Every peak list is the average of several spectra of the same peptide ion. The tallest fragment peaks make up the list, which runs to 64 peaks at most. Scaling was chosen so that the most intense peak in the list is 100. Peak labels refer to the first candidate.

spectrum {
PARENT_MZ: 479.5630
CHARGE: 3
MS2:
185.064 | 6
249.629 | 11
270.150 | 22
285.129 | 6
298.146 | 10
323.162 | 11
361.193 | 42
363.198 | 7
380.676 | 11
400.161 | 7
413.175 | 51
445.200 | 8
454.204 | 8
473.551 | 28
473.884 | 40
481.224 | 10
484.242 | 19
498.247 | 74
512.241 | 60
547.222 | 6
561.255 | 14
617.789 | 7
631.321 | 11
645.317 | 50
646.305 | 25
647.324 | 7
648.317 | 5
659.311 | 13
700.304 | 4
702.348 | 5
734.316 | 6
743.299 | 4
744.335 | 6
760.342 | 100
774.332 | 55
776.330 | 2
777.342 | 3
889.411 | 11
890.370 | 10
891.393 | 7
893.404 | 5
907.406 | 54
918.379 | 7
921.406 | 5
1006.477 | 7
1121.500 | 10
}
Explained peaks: 249.629 [y3++] | 285.129 [internal FH] | 323.162 [y4++] | 361.193 [y2] | 380.676 [y5++] | 400.161 [internal DFH] | 413.175 [b3-H2O] | 445.200 [y6-H2O++] | 454.204 [y6++] | 473.551 [p-H2O+++] | 473.884 [p-NH3+++] | 481.224 [y3-NH3] | 498.247 [y3] | 512.241 [b4-H2O] | 547.222 [internal FDFH] | 561.255 [y8++] | 617.789 [y9++] | 645.317 [y4] | 659.311 [b5-H2O] | 760.342 [y5] | 774.332 [b6-H2O] | 907.406 [y6] | 921.406 [b7-H2O] | 1006.477 [y7] | 1121.500 [y8]
Peptide call: W(ox)IDVFDFHWR, 99%
PTMs: oxidation on W1; Backbone bonds with an ion: 8 of 9; Protein match: NAD(P)H-quinone oxidoreductase chain 4, chloroplastic (ndhD, P11647); Residues: 70-79; Species: Zea mays

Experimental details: The sample was prepared from Zea mays. The peptide ions were fragmented by CID.